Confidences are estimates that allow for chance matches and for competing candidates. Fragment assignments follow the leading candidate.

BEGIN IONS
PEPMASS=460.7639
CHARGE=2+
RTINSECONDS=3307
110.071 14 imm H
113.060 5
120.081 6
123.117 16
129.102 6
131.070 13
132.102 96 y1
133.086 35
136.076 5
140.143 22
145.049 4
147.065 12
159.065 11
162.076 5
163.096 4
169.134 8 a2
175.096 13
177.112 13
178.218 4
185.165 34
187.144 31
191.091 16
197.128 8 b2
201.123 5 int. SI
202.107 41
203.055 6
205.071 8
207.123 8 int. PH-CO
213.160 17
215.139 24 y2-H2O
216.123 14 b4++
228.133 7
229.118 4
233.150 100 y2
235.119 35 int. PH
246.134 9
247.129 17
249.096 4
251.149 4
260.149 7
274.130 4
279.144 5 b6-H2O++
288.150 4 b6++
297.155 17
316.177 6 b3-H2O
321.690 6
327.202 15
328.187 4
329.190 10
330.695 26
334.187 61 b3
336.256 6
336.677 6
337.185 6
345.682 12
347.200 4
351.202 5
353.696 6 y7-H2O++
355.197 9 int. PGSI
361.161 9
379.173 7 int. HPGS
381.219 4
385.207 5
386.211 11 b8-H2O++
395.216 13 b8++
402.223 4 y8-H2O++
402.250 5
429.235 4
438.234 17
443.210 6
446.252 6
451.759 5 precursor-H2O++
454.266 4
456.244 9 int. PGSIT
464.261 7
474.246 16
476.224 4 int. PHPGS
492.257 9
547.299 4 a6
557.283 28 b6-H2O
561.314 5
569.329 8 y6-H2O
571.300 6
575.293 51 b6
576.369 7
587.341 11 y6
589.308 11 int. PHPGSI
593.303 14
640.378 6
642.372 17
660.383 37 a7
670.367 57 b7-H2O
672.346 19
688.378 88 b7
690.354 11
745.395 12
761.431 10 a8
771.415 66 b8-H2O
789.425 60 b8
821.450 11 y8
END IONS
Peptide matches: {"VPHPGSITI": "secure"}
Mods: none
Molecular formula: C42H69N11O12
Calculated mass: 919.5127 Da
Error: +0.6 ppm
Backbone bonds with an ion: 7 of 8
Species: Homo sapiens

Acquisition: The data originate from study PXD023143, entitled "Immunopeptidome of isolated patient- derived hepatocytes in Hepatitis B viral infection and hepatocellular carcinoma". Sample from Homo sapiens. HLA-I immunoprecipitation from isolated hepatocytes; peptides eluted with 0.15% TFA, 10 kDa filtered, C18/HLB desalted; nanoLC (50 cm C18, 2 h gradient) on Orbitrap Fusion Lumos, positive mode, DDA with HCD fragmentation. Experimental condition: extract: HLA-I bound peptides (immunoprecipitation). No protease digestion was performed before the peptides were measured. Fragmentation by HCD; spectra measured on Orbitrap Fusion Lumos.